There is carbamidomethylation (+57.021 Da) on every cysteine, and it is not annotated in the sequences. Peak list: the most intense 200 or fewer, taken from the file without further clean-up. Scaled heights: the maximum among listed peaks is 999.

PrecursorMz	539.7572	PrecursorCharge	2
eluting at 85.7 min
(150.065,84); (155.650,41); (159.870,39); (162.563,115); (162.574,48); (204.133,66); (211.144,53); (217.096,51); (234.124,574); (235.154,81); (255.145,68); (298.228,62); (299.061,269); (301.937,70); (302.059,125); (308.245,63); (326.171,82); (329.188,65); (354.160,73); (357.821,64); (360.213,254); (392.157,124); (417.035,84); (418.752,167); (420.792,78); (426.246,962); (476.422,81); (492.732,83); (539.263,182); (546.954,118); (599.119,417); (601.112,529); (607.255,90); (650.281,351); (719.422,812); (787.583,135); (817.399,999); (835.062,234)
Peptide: NFPLT[+79.9663]PPGR
Certainty: 99%
Lower-ranked matches: none
Mods: phosphorylation on T5; Formula: C46H72N13O15P; Monoisotopic mass: 1077.5008 Da; Mass error: -0.9 ppm; Explained intensity: 51%; Cleavages seen: 4 of 8; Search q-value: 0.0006; Stretches of unproven order: N1-F2, P3-L4, P7-R9
Fragment ions: 817.399 [y7]; 426.246 [y4]; 719.422 [y7-H3PO4]; 234.124 [a2]; 360.213 [y7-H3PO4 2+]; 392.157 [int(PLT[+79.9663])]; 607.255 [y5]; 255.145 [y5-H3PO4 2+]; 329.188 [y3]; 211.144 [int(PL)]

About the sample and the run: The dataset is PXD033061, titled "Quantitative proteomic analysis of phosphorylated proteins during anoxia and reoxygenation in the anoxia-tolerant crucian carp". Source organism: Carassius carassius. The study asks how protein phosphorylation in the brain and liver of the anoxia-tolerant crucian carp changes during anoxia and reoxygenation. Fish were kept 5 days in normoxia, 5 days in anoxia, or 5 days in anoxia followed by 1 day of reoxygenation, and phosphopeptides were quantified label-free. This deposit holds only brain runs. Recorded for this sample: material: brain; extract: phosphopeptides (TiO2 enrichment). Digestion: trypsin. Acquisition was done on Q Exactive.